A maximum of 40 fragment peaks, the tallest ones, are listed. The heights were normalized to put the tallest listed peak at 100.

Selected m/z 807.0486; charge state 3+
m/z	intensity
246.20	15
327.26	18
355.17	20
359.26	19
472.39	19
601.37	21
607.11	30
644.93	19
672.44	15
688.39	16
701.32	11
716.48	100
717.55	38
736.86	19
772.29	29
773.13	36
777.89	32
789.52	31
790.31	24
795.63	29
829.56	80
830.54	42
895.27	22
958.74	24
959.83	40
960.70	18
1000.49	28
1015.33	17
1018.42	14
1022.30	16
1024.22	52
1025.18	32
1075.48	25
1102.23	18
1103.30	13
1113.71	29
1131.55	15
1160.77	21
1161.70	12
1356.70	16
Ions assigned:
246.20 y(2)
359.26 y(3)
472.39 y(4)
601.37 y(5)
716.48 y(6)
829.56 y(7)
958.74 y(8)
1160.77 y(10)
644.93 y(11)(2+)
701.32 y(12)(2+)
895.27 y(15)(2+)
959.83 y(16)(2+)
1024.22 y(17)(2+)
1102.23 y(19)(2+)
1018.42 b(9)
1131.55 b(10)
355.17 b(4)-H2O
1000.49 b(9)-H2O
1356.70 b(12)-H2O
1022.30 b(18)-H2O(2+)
717.55 y(6) isotope
1161.70 y(10) isotope
Suggested sequence: ESGVEEEEELKDSEIN(deam)EILAR, secure, 99%
PTMs: deamidation on N16
Molecular formula: C100H163N25O44
Share of listed intensity explained: 58%
Precursor neutral mass: 2418.124 Da
Order taken from the database: E1-S2, G3-V4, D12-S13, A20-R21

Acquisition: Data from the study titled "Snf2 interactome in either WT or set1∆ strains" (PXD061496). The sample was taken from Saccharomyces cerevisiae. The study asks whether the histone H3K4 methyltransferase complex SET1C/COMPASS interacts with and methylates the SWI/SNF remodeler subunit Snf2 in vivo. GFP-tagged Snf2 was affinity-purified with GFP nanobodies from wild-type and set1 deletion yeast strains (three biological replicates each, plus untagged controls), and co-purifying proteins and modifications were identified by LC-MS/MS. The sample: material: Snf2-GFP affinity purification; extract: GFP nanobody pull-down, in-gel trypsin digest. The proteins had been digested by trypsin. Spectra were acquired on Orbitrap Fusion. Fragment m/z values are accurate only to about 0.5.